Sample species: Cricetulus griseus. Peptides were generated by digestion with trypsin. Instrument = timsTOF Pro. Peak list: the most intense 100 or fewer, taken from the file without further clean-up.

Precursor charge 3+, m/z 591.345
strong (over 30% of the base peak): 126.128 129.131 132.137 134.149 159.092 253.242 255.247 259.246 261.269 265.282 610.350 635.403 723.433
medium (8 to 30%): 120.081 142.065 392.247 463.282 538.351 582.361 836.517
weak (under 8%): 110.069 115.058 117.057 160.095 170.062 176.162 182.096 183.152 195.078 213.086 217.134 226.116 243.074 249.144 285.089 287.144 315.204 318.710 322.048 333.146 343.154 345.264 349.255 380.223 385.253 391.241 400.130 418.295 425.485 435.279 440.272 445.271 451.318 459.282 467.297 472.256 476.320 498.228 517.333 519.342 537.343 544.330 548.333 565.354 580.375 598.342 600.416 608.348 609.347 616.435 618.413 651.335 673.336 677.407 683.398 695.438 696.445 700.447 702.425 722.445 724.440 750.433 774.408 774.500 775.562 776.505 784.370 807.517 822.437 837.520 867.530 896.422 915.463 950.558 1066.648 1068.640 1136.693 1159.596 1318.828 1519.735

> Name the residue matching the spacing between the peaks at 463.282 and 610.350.
Spacing 147.068 -> phenylalanine (F), residue mass 147.068.

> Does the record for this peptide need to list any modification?
Yes. Mods: a TMTpro tag on the N-terminus and a TMTpro tag on K10.

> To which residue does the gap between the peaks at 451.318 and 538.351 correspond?
Spacing 87.033 -> serine (S), residue mass 87.032.

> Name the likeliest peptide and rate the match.
[TMTpro]-SAFLLWDPSK[TMTpro] 99%

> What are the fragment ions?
[(132.137, "reporter"), (134.149, "reporter"), (159.092, "imm(W)"), (129.131, "reporter"), (610.350, "b3"), (126.128, "reporter"), (723.433, "b4"), (635.403, "y3"), (120.081, "imm(F)"), (538.351, "y2"), (582.361, "a3"), (463.282, "b2"), (836.517, "b5"), (392.247, "b1"), (160.095, "imm(W) iso1"), (451.318, "y1"), (695.438, "a4"), (750.433, "y4"), (724.440, "b4 iso1"), (696.445, "a4 iso1"), (837.520, "b5 iso1"), (445.271, "b2-H2O")]

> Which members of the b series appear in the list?
b1, b2, b3, b4 and b5.

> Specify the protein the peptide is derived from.
Flavin reductase (NADPH) (Blvrb, A0A9J7JXS9), residues 111 to 120.

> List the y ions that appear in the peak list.
y1, y2, y3 and y4.